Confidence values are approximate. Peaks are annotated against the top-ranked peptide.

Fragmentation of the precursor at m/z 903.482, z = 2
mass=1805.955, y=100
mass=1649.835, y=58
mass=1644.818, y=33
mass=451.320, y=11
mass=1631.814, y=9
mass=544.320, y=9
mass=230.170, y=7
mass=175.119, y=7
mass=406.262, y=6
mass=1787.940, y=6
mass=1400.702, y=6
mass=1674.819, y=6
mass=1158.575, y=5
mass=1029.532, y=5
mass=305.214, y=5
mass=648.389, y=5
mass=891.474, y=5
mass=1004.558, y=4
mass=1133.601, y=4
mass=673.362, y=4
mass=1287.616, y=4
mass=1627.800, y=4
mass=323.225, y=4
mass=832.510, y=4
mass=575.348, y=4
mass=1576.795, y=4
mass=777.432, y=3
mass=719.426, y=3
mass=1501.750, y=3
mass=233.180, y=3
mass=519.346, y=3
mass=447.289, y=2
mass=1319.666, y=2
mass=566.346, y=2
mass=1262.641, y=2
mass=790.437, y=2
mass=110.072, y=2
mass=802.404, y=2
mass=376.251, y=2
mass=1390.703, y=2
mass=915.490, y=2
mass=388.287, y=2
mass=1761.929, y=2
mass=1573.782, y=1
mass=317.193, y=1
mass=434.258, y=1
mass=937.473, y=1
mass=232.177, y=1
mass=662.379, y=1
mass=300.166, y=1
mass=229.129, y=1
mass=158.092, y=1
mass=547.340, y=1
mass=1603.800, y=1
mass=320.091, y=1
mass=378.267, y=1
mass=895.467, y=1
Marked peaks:
y1-NH3	158.09
y1	175.12
y2-NH3	229.13
y3-NH3	300.17
cleaved tag	305.21
y3	317.19
a1	378.27
b1	406.26
b2	519.35
y6	544.32
b3	648.39
y7	673.36
b4	777.43
y8	802.40
b5	891.47
y9	915.49
b6	1004.56
y10	1029.53
b7	1133.60
y11	1158.58
b8	1262.64
y12	1287.62
b9	1319.67
b10	1390.70
y13	1400.70
prec	1805.96
Peptide matches:
1. (tmtpro)-TLEENLEEGAVAAR (99%)
PTMs: a TMTpro tag on the N-terminus
Chemical formula: C70[13C]7H129N19[15N]2O28
Monoisotopic mass: 1804.9491 Da
From protein: Peptidyl-prolyl cis-trans isomerase (PPIE, A0A9F2WG19)
Protein's organism: Python bivittatus
Measured neutral mass: 1804.949 Da

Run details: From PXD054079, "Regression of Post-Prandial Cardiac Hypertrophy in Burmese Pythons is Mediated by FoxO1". Sample source (organism): Python bivittatus. Sample details: material: heart ventricle tissue; mixed: pooled feeding timepoints (TMT multiplex). The peptides result from digestion with trypsin. The instrument in this experiment was Q Exactive HF-X. Processing: isotope clusters collapsed and converted to charge 1; other peaks left as measured.